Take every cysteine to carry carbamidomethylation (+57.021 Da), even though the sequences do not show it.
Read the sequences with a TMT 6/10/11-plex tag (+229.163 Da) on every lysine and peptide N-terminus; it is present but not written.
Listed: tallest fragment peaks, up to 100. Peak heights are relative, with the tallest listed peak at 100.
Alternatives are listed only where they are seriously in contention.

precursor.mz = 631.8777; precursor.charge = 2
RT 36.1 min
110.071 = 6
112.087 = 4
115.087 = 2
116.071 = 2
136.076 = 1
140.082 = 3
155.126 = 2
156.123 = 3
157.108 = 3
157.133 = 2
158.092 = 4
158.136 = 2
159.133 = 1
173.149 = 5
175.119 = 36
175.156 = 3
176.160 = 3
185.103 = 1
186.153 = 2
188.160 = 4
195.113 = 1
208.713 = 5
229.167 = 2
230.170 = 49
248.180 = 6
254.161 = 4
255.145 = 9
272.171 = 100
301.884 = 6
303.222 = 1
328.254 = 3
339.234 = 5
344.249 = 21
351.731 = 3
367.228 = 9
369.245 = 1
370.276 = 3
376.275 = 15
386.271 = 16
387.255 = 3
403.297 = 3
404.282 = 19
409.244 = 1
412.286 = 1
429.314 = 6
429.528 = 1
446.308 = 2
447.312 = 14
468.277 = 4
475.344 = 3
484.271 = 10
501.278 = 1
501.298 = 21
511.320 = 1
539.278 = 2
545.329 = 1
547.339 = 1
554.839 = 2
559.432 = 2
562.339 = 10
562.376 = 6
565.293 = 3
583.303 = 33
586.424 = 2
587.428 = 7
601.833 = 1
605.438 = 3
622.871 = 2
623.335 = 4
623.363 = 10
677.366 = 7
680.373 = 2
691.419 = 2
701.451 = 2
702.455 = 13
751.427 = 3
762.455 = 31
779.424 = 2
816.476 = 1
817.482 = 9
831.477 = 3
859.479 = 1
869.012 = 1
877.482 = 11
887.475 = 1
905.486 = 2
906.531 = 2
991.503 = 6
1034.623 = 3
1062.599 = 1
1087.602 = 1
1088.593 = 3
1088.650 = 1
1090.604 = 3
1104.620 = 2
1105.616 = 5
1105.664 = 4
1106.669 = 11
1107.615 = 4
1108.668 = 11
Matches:
1. RN[Deamidated]AESVK, 0.99
Precursor mass error: +1.0 ppm
Matched intensity: 27%
Bonds covered: 6 of 6
Neutral mass: 1261.741 Da
Residues the ladder does not order: none
Fragment assignments:
  112.087 imm R-NH3
  230.170 cleaved tag
  376.275 y_1+
  386.271 b_1+
  475.344 y_2+
  484.271 b_2-NH3+
  501.298 b_2+
  562.376 y_3+
  622.871 precursor-H2O++
  623.363 precursor-NH3++
  691.419 y_4+
  762.455 y_5+
  859.479 y_6-H2O+
  877.482 y_6+
  887.475 b_6+

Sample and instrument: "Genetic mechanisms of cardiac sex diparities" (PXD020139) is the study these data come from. The sample under study is from Mus musculus. The protease used was trypsin. The instrument in this experiment was Q Exactive HF; ions were fragmented by HCD.